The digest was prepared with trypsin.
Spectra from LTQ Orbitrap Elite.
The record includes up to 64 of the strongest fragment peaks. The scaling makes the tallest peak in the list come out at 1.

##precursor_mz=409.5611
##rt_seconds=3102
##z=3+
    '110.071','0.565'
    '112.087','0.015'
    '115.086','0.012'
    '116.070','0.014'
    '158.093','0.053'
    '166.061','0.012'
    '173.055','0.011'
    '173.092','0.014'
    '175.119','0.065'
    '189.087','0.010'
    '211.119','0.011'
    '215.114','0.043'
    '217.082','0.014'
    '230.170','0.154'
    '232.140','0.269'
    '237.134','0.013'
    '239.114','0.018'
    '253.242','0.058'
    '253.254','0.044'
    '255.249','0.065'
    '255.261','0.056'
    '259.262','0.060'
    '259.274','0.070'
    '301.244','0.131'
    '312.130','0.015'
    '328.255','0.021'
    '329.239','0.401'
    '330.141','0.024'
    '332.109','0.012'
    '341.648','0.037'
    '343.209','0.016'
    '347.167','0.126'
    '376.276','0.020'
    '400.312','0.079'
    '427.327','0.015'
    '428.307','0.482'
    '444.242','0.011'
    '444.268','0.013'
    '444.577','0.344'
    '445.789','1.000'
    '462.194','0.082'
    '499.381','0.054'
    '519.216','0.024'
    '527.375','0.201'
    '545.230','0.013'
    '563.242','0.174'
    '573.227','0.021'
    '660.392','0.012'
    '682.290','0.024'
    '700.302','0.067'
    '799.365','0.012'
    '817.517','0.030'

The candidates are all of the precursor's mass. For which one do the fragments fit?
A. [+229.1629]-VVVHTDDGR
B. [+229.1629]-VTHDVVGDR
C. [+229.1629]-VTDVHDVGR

A, [+229.1629]-VVVHTDDGR. Matched ions (b and y): 10 for A, 3 for B and 3 for C.

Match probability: 99%
Peaks accounted for: 110.071 [Imm-H], 112.087 [Imm-R-17], 158.093 [y(1)-17], 173.055 [int. DG], 175.119 [y(1)], 189.087 [int. TD-28], 211.119 [int. HT-28], 215.114 [y(2)-17], 217.082 [int. TD], 230.170 [intact tag], 232.140 [y(2)], 237.134 [int. VH], 239.114 [int. HT], 301.244 [a(1)], 329.239 [b(1)], 330.141 [y(3)-17], 332.109 [int. TDD], 341.648 [y(6)-18^2+], 347.167 [y(3)], 400.312 [a(2)], 428.307 [b(2)], 462.194 [y(4)], 499.381 [a(3)], 527.375 [b(3)], 545.230 [y(5)-18], 563.242 [y(5)], 682.290 [y(6)-18], 700.302 [y(6)], 799.365 [y(7)]